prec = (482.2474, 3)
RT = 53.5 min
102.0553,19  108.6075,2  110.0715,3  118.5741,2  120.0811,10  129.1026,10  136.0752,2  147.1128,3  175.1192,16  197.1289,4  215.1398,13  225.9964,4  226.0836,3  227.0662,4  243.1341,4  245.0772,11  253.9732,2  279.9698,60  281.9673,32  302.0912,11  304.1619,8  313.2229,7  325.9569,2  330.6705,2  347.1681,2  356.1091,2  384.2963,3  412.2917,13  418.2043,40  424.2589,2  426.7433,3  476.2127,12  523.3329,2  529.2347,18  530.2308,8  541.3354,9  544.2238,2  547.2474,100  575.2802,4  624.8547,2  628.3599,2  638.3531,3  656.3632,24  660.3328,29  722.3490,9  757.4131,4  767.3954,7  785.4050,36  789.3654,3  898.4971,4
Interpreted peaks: 175.1192 = y1 +R | 304.1619 = y2 +E | 418.2043 = y3 +N | 547.2474 = y4 +E | 660.3328 = y5 +I | 330.6705 = y5^2+ | 313.2229 = b3 +KLA | 412.2917 = b4 +V | 541.3354 = b5 +E | 656.3632 = b6 +D | 785.4050 = b7 +E | 898.4971 = b8 +I | 529.2347 = y4-H2O | 638.3531 = b6-H2O | 767.3954 = b7-H2O | 384.2963 = a4 | 757.4131 = a7 | 227.0662 = int(ED-H2O) | 245.0772 = int(ED) | 102.0553 = immonium E
Possible identities:
* KLAVEDEIENER (99%)
Modifications: none | Elemental formula: C60H101N17O24 | Calculated monoisotopic mass: 1443.7205 Da | Bonds covered: 9 of 11 | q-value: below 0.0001 | Measured neutral mass: 1443.720 Da
Probable second peptide in the scan: ELFVEGDR (2+, m/z 482.74): 243.1341 = b2 | 347.1681 = y3 | 476.2127 = y4 | 575.2802 = y5 | 722.3490 = y6

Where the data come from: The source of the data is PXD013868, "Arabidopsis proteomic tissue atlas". Material from Arabidopsis thaliana was analysed. Experimental condition: strain: Columbia-0; genotype: wild type. The protease here was trypsin. Instrument used: Q Exactive HF. Fragmentation used: HCD.